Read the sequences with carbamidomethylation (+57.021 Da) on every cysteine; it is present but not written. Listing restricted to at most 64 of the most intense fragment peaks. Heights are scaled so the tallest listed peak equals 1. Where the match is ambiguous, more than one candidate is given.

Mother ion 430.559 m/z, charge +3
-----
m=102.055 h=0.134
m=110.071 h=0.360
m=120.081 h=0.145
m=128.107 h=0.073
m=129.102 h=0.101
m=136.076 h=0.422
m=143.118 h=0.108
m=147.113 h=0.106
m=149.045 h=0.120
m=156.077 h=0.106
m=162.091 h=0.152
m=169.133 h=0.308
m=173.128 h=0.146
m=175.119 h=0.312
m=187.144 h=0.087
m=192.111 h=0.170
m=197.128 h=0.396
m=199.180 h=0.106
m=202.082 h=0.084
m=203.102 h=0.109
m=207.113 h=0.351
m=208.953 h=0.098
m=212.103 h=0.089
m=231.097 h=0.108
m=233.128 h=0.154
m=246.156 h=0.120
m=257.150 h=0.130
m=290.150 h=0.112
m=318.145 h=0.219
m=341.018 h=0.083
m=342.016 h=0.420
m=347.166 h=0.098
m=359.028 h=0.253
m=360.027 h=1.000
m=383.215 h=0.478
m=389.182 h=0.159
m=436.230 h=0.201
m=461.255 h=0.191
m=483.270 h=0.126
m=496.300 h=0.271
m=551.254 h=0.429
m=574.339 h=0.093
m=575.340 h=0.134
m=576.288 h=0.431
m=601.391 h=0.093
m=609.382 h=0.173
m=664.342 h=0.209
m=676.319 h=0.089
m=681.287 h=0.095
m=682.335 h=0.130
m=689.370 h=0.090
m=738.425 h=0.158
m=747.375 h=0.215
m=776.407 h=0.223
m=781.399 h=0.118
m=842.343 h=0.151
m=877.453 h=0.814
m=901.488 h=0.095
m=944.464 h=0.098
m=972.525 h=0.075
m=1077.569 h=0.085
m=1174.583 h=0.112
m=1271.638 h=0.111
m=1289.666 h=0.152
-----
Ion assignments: 175.119 is y1 +R, 246.156 is y2 +A, 383.215 is y3 +H, 192.111 is y3++, 496.300 is y4 +I, 609.382 is y5 +L, 738.425 is y6 +E, 901.488 is y7 +Y, 972.525 is y8 +A, 318.145 is b2 +(+26)-YQ, 389.182 is b3 +A, 681.287 is b5 +YE, 162.091 is a1, 290.150 is a2, 1289.666 is parent, 102.055 is imm. E, 110.071 is imm. H, 136.076 is imm. Y
Suggested sequence: (+26)-YQAYELIHAR (0.85); or none of these (0.15)
Calculated mass: 1288.6564 Da

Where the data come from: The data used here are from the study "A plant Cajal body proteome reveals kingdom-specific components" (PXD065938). organism=Nicotiana benthamiana. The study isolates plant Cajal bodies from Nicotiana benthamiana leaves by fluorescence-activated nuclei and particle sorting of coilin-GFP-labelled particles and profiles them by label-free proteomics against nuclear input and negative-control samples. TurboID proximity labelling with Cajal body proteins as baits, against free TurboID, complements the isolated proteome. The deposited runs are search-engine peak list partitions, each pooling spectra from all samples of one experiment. Digestion of the proteins employed trypsin. Processing: isotope clusters collapsed and converted to charge 1; other peaks left as measured.